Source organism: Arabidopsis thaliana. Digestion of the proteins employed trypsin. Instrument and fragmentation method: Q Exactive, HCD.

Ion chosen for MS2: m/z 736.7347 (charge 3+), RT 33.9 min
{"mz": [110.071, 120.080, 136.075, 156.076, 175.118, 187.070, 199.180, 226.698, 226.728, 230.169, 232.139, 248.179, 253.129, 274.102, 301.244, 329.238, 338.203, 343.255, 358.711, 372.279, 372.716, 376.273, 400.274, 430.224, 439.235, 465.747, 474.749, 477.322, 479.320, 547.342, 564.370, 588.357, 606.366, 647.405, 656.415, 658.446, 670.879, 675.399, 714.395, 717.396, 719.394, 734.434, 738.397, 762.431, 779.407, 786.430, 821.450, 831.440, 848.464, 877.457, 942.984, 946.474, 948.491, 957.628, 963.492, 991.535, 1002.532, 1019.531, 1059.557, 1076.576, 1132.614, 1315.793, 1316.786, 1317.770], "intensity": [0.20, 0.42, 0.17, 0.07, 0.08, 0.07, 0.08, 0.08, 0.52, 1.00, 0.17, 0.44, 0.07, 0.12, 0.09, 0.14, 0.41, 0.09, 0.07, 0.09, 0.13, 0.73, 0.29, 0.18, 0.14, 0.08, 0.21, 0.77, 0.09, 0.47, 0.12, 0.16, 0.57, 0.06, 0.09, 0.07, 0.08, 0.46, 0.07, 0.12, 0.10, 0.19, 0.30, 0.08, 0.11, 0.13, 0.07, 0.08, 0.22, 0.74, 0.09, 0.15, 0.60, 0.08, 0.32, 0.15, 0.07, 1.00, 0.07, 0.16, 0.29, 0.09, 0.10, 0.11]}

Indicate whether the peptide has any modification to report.
Yes, specifically a TMT 6/10/11-plex tag on the N-terminus and a TMT 6/10/11-plex tag on K16.

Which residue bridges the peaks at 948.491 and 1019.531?
The step is 71.040; alanine (A) has residue mass 71.037 and matches it.

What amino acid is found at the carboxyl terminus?
Lysine, written K.

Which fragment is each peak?
m/z 120.080: imm. F
m/z 187.070: internal DA
m/z 230.169: cleaved tag
m/z 274.102: internal SDA
m/z 358.711: y4-H2O²⁺
m/z 372.279: a2
m/z 376.273: y1
m/z 400.274: b2
m/z 477.322: y2
m/z 547.342: b3
m/z 588.357: y3-H2O
m/z 606.366: y3
m/z 647.405: a4
m/z 675.399: b4
m/z 717.396: y4-NH3
m/z 734.434: a5
m/z 762.431: b5
m/z 848.464: y5
m/z 877.457: b6
m/z 948.491: b7
m/z 963.492: y6
m/z 991.535: a8
m/z 1019.531: b8
m/z 1059.557: y7-NH3
m/z 1076.576: y7
m/z 1132.614: b9

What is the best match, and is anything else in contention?
[TMT6plex]-GLFQSDAALLDNQETK[TMT6plex]
Match confidence: 99%

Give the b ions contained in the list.
b2, b3, b4, b5, b6, b7, b8 and b9.

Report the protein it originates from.
Peroxidase 56 (PER56, Q9LXG3), residues 268 to 283.